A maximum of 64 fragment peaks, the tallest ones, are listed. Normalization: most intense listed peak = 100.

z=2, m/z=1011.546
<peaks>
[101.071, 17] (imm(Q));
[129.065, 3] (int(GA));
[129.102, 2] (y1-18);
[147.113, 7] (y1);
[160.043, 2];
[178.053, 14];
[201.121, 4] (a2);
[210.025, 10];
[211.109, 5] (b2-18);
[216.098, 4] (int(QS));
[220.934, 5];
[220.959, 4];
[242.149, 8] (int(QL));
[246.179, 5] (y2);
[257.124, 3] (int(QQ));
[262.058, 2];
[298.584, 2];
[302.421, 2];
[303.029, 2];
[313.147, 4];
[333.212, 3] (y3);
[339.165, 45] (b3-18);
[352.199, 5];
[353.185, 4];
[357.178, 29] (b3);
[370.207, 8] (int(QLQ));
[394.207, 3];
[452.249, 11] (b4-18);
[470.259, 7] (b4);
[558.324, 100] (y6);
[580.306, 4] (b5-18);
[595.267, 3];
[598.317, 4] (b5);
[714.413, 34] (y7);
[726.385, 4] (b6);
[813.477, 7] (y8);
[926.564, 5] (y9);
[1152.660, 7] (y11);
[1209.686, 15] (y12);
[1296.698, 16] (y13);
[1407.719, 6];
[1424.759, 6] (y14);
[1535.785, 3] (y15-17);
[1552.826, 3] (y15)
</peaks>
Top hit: EVQLQQSGPELVK[Formyl]PGASVK
Confidence: good, 90%
Alternatives: none found
Modifications: formylation on K13; Matched intensity: 85%; Bonds covered: 13 of 18; Residues the ladder does not order: E1-Q3, P9-E10, P14-A16

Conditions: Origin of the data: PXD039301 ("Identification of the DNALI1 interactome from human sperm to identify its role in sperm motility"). The specimen is from Homo sapiens. The sample: material: sperm; treatment: anti-DNALI1 immunoprecipitation; extract: immunoprecipitate, in-gel digest. Protease used: trypsin. Instrument: Orbitrap Fusion. Fragments with a clear isotope pattern were recalculated as singly charged ions.